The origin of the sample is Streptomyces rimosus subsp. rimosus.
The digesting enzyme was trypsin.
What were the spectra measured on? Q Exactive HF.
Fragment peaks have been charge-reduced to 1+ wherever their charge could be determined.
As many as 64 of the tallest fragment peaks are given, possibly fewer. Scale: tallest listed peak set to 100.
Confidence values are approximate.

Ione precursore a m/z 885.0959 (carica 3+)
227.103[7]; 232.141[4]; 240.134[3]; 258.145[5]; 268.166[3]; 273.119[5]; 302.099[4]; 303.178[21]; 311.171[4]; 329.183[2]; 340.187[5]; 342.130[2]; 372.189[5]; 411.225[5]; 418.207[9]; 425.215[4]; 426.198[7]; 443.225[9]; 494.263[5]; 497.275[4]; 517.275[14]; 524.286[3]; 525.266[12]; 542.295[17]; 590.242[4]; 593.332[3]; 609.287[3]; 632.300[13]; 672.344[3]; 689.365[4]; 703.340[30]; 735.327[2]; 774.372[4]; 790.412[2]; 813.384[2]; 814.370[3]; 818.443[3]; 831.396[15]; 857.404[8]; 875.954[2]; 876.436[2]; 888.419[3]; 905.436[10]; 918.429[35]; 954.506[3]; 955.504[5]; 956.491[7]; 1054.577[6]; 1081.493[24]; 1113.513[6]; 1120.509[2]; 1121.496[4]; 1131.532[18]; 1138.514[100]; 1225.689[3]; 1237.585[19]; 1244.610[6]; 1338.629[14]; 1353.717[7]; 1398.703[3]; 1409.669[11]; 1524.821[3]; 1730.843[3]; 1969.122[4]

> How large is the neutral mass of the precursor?
2652.266 Da, found by subtracting 1.00728 from the m/z and multiplying the difference by 3.

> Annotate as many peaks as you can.
232.141 is y2 +GR, 303.178 is y3 +A, 418.207 is y4 +D, 517.275 is y5 +V, 632.300 is y6 +D, 703.340 is y7 +A, 831.396 is y8 +Q, 918.429 is y9 +S, 1081.493 is y10 +Y, 1138.514 is y11 +G, 1237.585 is y12 +V, 1338.629 is y13 +T, 1409.669 is y14 +A, 258.145 is b3 +AVS, 329.183 is b4 +A, 443.225 is b5 +N, 542.295 is b6 +V, 689.365 is b7 +F, 790.412 is b8 +T, 905.436 is b9 +D, 1131.532 is b11 +PE, 1244.610 is b12 +I, 813.384 is y8-H2O, 814.370 is y8-NH3, 1120.509 is y11-H2O, 1121.496 is y11-NH3, 1730.843 is y17-H2O, 240.134 is b3-H2O, 311.171 is b4-H2O, 425.215 is b5-H2O, 426.198 is b5-NH3, 524.286 is b6-H2O, 525.266 is b6-NH3, 888.419 is b9-NH3, 1113.513 is b11-H2O, 1398.703 is b14-H2O, 227.103 is int(PE), 273.119 is int(SAN), 340.187 is int(PEI), 342.130 is int(DPE), 372.189 is int(VSAN), 411.225 is int(PEIA)

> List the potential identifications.
AVSANVFTDPEIATVGYSQADVDAGR, 0.99

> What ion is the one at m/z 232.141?
m/z 232.141: y2, the last 2 residues (GR), charge 1+.

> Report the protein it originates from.
NAD(P)H dehydrogenase (Quinone) (lpdA, A0ABY3Z1J6), residues 383 to 408.

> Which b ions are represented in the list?
b3, b4, b5, b6, b7, b8, b9, b11 and b12.

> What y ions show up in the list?
y2, y3, y4, y5, y6, y7, y8, y9, y10, y11, y12, y13 and y14.